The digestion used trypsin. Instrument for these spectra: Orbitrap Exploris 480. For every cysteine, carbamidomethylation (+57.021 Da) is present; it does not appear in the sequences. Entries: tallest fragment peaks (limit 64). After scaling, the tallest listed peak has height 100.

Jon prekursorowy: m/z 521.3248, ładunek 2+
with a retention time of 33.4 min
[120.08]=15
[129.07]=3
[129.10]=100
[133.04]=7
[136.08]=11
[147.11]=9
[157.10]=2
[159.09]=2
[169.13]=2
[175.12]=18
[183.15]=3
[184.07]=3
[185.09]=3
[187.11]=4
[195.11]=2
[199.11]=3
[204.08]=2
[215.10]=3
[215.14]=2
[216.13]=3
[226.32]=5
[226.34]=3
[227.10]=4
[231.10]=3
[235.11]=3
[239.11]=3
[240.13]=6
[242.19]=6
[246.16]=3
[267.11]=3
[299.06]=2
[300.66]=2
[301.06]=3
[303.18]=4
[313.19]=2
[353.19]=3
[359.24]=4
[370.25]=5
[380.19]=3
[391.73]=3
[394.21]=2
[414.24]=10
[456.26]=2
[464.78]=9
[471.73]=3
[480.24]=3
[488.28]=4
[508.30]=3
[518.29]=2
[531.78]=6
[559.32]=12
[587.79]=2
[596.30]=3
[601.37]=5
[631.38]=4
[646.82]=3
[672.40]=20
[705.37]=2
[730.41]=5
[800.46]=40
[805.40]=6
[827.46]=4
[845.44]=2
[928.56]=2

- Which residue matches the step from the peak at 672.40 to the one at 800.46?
  It works out to 128.06, which fits glutamine (Q) (residue mass 128.06).

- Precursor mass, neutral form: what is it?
  The expression (m/z − 1.00728) × 2 evaluates to 1040.635 Da.

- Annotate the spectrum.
  175.12 y1, 359.24 y3, 488.28 y4, 559.32 y5, 672.40 y6, 800.46 y7, 928.56 y8, 464.78 y8²⁺, 242.19 b2, 370.25 b3, 391.73 y7-H2O²⁺, 313.19 internal QLA

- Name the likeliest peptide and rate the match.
  IKQLAEALR - 0.99

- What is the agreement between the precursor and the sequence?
  Referenced to the computed m/z of 521.3244, the error is +0.8 ppm.